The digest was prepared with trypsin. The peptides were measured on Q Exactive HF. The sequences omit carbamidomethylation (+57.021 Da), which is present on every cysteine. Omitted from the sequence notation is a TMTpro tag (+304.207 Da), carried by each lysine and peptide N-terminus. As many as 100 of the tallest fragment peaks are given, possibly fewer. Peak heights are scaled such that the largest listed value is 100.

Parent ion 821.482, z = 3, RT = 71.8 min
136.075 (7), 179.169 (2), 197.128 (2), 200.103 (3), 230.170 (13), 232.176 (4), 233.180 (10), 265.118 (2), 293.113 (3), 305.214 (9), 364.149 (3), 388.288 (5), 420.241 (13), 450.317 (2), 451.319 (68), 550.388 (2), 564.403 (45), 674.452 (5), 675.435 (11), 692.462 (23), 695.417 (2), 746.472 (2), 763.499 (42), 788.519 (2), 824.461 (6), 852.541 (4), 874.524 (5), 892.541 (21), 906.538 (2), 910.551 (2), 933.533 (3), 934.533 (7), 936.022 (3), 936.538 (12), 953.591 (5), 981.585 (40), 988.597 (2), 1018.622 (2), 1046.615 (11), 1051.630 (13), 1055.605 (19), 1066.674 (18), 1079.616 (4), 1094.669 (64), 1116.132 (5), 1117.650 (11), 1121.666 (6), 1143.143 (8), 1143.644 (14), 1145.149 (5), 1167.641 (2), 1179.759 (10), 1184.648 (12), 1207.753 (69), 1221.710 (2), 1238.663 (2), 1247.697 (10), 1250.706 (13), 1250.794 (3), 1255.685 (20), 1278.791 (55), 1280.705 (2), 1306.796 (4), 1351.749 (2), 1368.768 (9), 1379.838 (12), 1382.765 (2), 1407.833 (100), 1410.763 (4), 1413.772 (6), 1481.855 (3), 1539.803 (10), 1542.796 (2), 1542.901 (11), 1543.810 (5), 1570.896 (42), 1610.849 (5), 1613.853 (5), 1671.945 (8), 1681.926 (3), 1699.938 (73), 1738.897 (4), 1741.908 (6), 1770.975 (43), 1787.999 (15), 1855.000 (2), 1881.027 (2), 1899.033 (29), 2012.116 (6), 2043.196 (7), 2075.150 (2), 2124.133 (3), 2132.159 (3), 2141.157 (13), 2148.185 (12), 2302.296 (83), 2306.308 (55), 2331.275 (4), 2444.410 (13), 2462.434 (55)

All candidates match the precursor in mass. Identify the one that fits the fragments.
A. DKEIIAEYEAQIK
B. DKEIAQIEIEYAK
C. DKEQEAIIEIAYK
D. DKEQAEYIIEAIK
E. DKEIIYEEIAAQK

A, DKEIIAEYEAQIK. A count of matched b and y ions gives 23 for A, 9 for B, 8 for C, 9 for D and 11 for E.

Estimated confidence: firm
What each peak is: 1407.83 [b7+] | 1699.94 [b9+] | 1207.75 [b5+] | 451.32 [y1+] | 1094.67 [b4+] | 1278.79 [b6+] | 2462.43 [precursor+] | 564.40 [y2+] | 1770.98 [b10+] | 763.50 [y4+] | 1570.90 [b8+] | 981.59 [b3+] | 1899.03 [b11+] | 692.46 [y3+] | 892.54 [y5+] | 1255.69 [y8+] | 1055.61 [y6+] | 1066.67 [a4+] | 420.24 [b1+] | 1184.65 [y7+] | 1379.84 [a7+] | 675.44 [y3-NH3+] | 1542.90 [a8+] | 1179.76 [a5+] | 1368.77 [y9+] | 305.21 [intact tag] | 1671.95 [a9+] | 136.08 [imm Y] | 2043.20 [y12+] | 2012.12 [b12+] | 953.59 [a3+] | 874.52 [y5-H2O+] | 674.45 [y3-H2O+] | 852.54 [b2+] | 293.11 [EY internal] | 1481.86 [y10+] | 200.10 [AQ internal] | 1681.93 [b9-H2O+] | 364.15 [AEY internal] | 1250.79 [a6+] | 695.42 [b7-H2O++] | 746.47 [y4-NH3+] | 265.12 [EY-CO internal] | 1351.75 [y9-NH3+] | 1881.03 [b11-H2O+] | 1238.66 [y8-NH3+] | 788.52 [KEII internal]